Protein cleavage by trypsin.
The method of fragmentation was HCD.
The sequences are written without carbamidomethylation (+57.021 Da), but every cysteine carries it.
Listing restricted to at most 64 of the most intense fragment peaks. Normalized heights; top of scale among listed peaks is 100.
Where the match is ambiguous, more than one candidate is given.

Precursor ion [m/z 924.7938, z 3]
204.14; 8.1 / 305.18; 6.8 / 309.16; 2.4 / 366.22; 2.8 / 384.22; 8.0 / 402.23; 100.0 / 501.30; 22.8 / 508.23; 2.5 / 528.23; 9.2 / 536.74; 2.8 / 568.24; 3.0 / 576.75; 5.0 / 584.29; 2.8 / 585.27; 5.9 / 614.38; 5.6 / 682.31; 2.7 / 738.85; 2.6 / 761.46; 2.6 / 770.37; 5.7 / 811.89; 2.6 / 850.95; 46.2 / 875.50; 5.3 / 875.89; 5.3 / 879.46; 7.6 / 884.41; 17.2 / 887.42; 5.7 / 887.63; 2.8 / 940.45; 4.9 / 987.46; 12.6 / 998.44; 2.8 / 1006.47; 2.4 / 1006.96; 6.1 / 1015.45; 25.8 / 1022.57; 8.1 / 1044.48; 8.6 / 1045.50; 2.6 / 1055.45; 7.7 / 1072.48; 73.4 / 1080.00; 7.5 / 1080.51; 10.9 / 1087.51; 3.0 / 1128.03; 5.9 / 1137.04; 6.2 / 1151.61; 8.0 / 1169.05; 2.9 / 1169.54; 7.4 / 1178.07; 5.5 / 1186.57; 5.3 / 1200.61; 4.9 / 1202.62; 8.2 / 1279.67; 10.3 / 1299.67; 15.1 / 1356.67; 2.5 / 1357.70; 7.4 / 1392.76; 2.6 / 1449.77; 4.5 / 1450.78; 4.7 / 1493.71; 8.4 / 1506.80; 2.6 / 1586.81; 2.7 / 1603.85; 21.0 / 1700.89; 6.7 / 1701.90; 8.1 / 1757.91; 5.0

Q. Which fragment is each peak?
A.
204.14	y2 +GK
305.18	y3 +T
402.23	y4 +P
501.30	y5 +V
614.38	y6 +I
761.46	y7 +F
875.50	y8 +N
1022.57	y9 +F
1151.61	y10 +E
1279.67	y11 +Q
1392.76	y12 +L
1449.77	y13 +G
1506.80	y14 +G
1603.85	y15 +P
1700.89	y16 +P
850.95	y16^2
1757.91	y17 +G
879.46	y17^2
584.29	b6
770.37	b7 +W
884.41	b8 +N
1015.45	b9 +M
508.23	b9^2
1072.48	b10 +G
536.74	b10^2
585.27	b11^2 +P
1493.71	b15
1006.47	b19^2
1080.00	b20^2 +F
384.22	y4-H2O
1586.81	y15-NH3
1055.45	b10-NH3
528.23	b10-NH3^2
576.75	b11-NH3^2
682.31	b14-NH3^2
738.85	b15-NH3^2
940.45	b18-H2O^2
1128.03	b21-NH3^2
987.46	a9
1044.48	a10
309.16	int GPPG
1080.51	b20^2 iso1
1450.78	y13 iso1
1701.90	y16 iso1

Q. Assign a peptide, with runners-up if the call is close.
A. GR[+14.0157]GQGNWNMGPPGGLQEFNFIVPTGK [0.99]

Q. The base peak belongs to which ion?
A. m/z 402.23, ion y4, the last 4 residues (PTGK), charge 1+.

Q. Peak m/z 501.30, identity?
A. What appears at m/z 501.30 is y5, namely the last 5 residues (VPTGK), charge 1+.

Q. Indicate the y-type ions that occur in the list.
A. y2, y3, y4, y5, y6, y7, y8, y9, y10, y11, y12, y13, y14, y15, y16 and y17.

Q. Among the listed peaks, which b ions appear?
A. b6, b7, b8, b9, b10, b11, b15, b19 and b20.